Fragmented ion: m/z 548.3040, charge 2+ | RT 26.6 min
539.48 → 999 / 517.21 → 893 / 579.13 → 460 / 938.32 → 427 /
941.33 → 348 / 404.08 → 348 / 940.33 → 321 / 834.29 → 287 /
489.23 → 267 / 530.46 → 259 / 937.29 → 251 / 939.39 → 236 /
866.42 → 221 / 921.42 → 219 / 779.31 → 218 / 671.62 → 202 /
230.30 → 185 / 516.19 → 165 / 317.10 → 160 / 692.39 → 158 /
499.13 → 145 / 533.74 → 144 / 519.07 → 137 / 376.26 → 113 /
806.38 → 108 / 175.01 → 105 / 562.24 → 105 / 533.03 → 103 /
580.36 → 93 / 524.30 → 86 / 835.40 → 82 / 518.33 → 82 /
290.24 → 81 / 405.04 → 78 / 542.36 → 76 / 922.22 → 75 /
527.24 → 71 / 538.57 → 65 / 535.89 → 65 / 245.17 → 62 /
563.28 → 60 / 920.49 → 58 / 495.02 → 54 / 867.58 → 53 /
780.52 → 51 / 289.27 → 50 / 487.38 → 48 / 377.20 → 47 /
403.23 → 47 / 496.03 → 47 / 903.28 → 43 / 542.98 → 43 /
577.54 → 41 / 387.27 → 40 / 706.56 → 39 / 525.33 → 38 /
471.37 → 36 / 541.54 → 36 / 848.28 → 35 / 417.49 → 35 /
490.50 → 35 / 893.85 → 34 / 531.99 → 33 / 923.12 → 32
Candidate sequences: {"(+229.16)-SSIPGYSR": "98%"}
Modified residues: a TMT 6/10/11-plex tag on the N-terminus; Monoisotopic mass: 1094.5923 Da; Precursor error: +1.0 ppm; Intensity explained: 53%; Backbone bonds with an ion: 5 of 7; Observed mass: 1094.593 Da
Fragment assignments: prec-H2O++ at 539.48, b3 at 517.21, y5 at 579.13, b2 at 404.08, b6 at 834.29, a3 at 489.23, b7 at 921.42, y7 at 779.31, b1 at 317.10, y6 at 692.39, b3-H2O at 499.13, a2 at 376.26, a6 at 806.38, y1 at 175.01, y5-NH3 at 562.24, b6 M+1 at 835.40, b3 M+1 at 518.33, y5++ at 290.24, b2 M+1 at 405.04, y2-NH3 at 245.17, b7-H2O at 903.28

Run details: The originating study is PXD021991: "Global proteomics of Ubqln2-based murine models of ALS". Species listed for the study: Homo sapiens and Mus musculus. The study asks how loss or mutation of the proteasome shuttle UBQLN2, linked to familial ALS/FTD, changes the proteome of mouse neural tissue. This dataset is one TMT10-plex of hippocampus from Ubqln2 knockout and wild-type littermate male mice. It was split into 12 high-pH reversed-phase fractions, each analysed by SPS-MS3. Urea lysis, reduction/alkylation, methanol-chloroform precipitation, LysC/trypsin digestion, TMT10-plex labelling, basic-pH reversed-phase fractionation (12 fractions), nanoLC C18 with SPS-MS3 on an Orbitrap Fusion. Sample details: material: hippocampus; tmt channels: Ubqln2 knockout and wild type littermates mixed; method: TMT10-plex SPS-MS3, Orbitrap Fusion; fraction: 4. Protease: trypsin. Precursor fragmentation: CID. Expect fragment mass errors of up to 0.5 m/z.